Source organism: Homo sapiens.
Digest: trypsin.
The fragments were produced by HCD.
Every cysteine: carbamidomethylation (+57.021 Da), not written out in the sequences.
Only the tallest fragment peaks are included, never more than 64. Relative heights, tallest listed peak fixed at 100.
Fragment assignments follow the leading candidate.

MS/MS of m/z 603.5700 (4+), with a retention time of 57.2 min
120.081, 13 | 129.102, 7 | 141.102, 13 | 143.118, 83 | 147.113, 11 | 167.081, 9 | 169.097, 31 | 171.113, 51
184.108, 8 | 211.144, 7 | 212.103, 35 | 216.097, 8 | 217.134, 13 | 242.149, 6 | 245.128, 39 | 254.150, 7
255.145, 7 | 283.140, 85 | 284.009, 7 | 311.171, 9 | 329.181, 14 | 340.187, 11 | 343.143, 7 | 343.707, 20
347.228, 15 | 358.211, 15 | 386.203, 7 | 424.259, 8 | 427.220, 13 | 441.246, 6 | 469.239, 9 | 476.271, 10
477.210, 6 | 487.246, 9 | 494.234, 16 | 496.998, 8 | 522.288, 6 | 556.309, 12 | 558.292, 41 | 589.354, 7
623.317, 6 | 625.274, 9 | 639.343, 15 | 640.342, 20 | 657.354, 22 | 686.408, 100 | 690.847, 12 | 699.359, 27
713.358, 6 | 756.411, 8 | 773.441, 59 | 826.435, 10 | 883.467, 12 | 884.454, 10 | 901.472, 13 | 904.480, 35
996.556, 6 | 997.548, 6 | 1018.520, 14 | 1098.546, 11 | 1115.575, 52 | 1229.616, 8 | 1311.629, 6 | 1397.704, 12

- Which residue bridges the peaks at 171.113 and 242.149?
  For a gap of 71.036, the match is alanine (A), with residue mass 71.037.

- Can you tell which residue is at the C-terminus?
  That is lysine (K).

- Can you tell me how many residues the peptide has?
  Length: 23 residues.

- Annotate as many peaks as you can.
  - y6, 686.408
- int PAN, 283.140
- a2, 143.118
- y7, 773.441
- y10, 1115.575
- b2, 171.113
- y10^2+, 558.292
- int PF, 245.128
- int NP, 212.103
- y8, 904.480
- int PA, 169.097
- y13^2+, 699.359
- b7, 657.354
- y6^2+, 343.707
- int PFIPAN, 640.342
- int PANPN, 494.234
- b7-H2O, 639.343
- y3, 347.228
- int PFI, 358.211
- y9, 1018.520
- b4, 329.181
- int PA-CO, 141.102
- int PF-CO, 217.134
- b9, 901.472
- int SPLE, 427.220
- Imm-F, 120.081
- b6, 556.309
- b9-H2O, 883.467
- y13, 1397.704
- y13-NH3^2+, 690.847
- y10-NH3, 1098.546
- y1, 147.113
- int PLE, 340.187
- y4, 476.271
- b9-NH3, 884.454
- b4-H2O, 311.171
- int PANPNM, 625.274
- y7-NH3, 756.411
- int NT, 216.097
- b5-H2O, 424.259
- int NP-CO, 184.108
- y11, 1229.616
- y1-H2O, 129.102
- int ASLN, 386.203
- y5, 589.354
- int IP, 211.144
- int PNM, 343.143
- b3, 242.149
- b10-H2O, 996.556

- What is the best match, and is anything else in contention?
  {"AVASLNTPFIPANPNMSPLESIK": 0.99}

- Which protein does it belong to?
  Bifunctional epoxide hydrolase 2 (EPHX2, P34913), residues 354 to 376.

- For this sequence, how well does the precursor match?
  Theoretical m/z = 603.5714, thus error = -2.4 ppm.